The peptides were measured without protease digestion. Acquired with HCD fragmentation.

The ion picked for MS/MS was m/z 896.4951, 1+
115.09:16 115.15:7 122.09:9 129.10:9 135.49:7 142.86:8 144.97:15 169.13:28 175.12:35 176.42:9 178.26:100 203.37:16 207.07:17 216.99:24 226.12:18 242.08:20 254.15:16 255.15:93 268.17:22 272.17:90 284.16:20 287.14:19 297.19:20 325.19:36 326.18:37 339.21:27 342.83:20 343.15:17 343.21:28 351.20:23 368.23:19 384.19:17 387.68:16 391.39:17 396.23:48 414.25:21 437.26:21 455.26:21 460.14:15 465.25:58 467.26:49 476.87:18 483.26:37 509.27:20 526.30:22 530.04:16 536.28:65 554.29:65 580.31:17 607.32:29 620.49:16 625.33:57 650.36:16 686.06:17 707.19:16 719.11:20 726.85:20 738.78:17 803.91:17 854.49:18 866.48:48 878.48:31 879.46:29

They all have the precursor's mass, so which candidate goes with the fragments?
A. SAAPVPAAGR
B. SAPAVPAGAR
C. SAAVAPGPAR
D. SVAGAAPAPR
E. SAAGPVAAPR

E. Matching the b and y ions to the spectrum gives 1 for A, 1 for B, 3 for C, 5 for D and 9 for E.

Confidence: 0.99
Annotated peaks: 272.17 = y2; 536.28 = b7-H2O; 554.29 = b7; 465.25 = b6-H2O; 625.33 = b8; 483.26 = b6; 325.19 = int AGPV; 175.12 = y1; 878.48 = prec-H2O; 879.46 = prec-NH3; 607.32 = b8-H2O; 343.21 = y3; 268.17 = int PVA; 526.30 = a7; 455.26 = a6; 414.25 = y4; 287.14 = b4; 226.12 = int AGP; 384.19 = b5; 650.36 = y7-NH3; 254.15 = int GPV